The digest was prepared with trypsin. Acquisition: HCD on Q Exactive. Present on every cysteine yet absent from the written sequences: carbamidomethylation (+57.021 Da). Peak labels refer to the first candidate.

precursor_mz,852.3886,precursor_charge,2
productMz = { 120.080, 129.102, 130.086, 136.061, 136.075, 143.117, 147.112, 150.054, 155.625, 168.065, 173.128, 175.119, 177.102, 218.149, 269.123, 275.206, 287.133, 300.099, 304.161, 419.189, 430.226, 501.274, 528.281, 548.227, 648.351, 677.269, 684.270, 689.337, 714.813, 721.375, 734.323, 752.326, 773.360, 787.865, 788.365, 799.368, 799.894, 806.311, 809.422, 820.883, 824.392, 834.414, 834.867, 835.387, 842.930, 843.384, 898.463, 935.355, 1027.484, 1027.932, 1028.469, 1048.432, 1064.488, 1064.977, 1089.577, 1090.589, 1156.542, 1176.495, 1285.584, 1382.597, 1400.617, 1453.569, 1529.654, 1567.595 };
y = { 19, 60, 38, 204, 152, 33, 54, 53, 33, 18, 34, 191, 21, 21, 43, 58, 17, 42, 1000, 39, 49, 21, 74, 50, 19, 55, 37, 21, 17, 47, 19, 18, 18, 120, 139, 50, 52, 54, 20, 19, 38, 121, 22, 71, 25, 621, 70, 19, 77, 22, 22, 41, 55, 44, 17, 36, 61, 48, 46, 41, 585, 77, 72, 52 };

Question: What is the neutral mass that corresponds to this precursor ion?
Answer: A neutral mass of 1702.763 Da follows from (m/z − 1.00728) × 2.

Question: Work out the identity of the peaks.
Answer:
y1 175.119
b2-NH3 269.123
y2-NH3 287.133
y2 304.161
y3 419.189
b4 528.281
y4 548.227
y5 677.269
y12++ 787.865
y12++ iso1 788.365
y6 806.311
p-H2O++ 843.384
b7 898.463
y7 935.355
y8 1048.432
b9 1156.542
y9 1176.495
b10 1285.584
b11-H2O 1382.597
b11 1400.617
b12 1529.654

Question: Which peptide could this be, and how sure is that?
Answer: ERLEQLEEEEDER - 99%

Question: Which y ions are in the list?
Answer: y1, y2, y3, y4, y5, y6, y7, y8, y9 and y12.

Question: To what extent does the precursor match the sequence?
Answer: Calc. m/z 852.3896, error -1.1 ppm.

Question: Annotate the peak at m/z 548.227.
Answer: The annotation at m/z 548.227 is y4, which stands for the last 4 residues (EDER), charge 1+.